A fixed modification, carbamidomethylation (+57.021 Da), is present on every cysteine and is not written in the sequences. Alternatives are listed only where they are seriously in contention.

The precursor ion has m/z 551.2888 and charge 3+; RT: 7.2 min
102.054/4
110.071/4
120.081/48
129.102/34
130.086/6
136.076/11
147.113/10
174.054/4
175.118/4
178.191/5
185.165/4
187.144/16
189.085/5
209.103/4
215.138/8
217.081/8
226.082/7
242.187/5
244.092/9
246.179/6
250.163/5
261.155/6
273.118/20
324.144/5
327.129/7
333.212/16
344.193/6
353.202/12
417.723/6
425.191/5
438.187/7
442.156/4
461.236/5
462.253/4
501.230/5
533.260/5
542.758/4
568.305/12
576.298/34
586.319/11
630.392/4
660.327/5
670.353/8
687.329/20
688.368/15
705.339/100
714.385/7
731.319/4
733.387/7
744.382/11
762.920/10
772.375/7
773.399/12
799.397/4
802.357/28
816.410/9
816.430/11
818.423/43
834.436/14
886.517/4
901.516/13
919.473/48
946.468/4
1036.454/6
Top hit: LKENTFTIENESVK
Reliability: secure
Mass error: -1.1 ppm
Matched intensity: 64%
Bond coverage: 10 of 13
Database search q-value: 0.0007
Observed mass: 1650.845 Da
Residues whose order the peaks leave open: L1-K2, E3-T5
Peak assignments: 102.054 imm. E; 120.081 imm. F; 129.102 y1-H2O; 130.086 y1-NH3; 147.113 y1; 187.144 internal-TI-CO; 189.085 internal-ES-CO; 215.138 internal-TI; 217.081 internal-ES; 226.082 internal-EN-H2O; 242.187 b2; 244.092 internal-EN; 246.179 y2; 333.212 y3; 417.723 b7^2+; 462.253 y4; 568.305 b5-H2O; 576.298 y5; 586.319 b5; 660.327 b11^2+; 687.329 y6-H2O; 705.339 y6; 733.387 b6; 816.430 b7-H2O; 818.423 y7; 834.436 b7; 919.473 y8

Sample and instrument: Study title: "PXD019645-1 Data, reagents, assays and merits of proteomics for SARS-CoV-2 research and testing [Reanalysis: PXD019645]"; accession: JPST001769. Protease: trypsin. Measured on Orbitrap Fusion Lumos.